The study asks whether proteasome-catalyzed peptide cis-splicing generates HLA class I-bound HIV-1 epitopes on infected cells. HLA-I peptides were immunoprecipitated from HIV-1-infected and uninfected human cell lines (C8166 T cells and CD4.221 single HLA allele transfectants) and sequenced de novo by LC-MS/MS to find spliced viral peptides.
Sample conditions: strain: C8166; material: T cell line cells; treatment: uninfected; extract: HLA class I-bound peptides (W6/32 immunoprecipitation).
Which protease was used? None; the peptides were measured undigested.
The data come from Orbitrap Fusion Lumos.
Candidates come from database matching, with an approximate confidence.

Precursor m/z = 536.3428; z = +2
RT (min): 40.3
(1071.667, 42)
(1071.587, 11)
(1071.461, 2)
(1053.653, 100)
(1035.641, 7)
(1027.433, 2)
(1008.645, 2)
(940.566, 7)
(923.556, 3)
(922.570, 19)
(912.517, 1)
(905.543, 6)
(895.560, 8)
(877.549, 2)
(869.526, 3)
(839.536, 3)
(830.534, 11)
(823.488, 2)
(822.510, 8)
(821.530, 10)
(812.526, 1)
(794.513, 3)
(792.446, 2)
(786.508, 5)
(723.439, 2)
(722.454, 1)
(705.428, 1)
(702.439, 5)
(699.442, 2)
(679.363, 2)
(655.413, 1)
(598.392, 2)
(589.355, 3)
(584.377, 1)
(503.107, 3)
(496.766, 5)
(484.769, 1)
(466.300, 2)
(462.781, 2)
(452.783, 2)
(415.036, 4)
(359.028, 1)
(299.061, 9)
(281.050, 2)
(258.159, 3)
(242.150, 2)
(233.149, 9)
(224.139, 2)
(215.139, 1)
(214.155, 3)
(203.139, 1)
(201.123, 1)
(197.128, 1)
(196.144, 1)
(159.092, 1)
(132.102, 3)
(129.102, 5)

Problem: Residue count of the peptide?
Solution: The peptide has 9 residues.

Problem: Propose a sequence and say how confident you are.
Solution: QLKIKEVTL
How sure: 99%
Competing matches: none

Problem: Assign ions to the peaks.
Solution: 132.102 (y1); 214.155 (a2); 215.139 (y2-18); 224.139 (b2-18); 233.149 (y2); 242.150 (b2); 466.300 (b4-17); 589.355 (y5); 702.439 (y6); 722.454 (b6-18); 723.439 (b6-17); 812.526 (y7-18); 821.530 (b7-18); 822.510 (b7-17); 830.534 (y7); 839.536 (b7); 922.570 (b8-18); 923.556 (b8-17)

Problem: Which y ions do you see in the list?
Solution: y1, y2, y5, y6 and y7.

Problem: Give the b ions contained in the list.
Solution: b2 and b7.